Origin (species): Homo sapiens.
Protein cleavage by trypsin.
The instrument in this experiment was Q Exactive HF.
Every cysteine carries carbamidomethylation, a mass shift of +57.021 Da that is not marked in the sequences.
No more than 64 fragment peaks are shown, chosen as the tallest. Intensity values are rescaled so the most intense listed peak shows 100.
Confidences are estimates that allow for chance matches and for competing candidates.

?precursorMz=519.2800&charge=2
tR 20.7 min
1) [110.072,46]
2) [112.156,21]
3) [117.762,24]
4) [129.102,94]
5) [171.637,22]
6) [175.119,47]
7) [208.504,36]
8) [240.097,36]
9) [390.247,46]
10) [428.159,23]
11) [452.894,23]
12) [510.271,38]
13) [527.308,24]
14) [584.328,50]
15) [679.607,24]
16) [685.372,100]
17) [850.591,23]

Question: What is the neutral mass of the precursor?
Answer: Subtract 1.00728 from the m/z and multiply the result by 2: 1036.545 Da.

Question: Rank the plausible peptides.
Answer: (pyro)-QQLTGHSKR
Estimated confidence: very high, 99%
Could also be: n/a

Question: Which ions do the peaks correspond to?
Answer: 685.372: y6, 584.328: y5, 175.119: y1, 110.072: imm. H, 390.247: y3, 510.271: p-H2O++, 240.097: b2, 527.308: y4

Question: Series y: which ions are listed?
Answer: y1, y3, y4, y5 and y6.

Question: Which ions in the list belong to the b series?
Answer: b2.

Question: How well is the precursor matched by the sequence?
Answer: The error is +3.9 ppm relative to the theoretical m/z of 519.2780.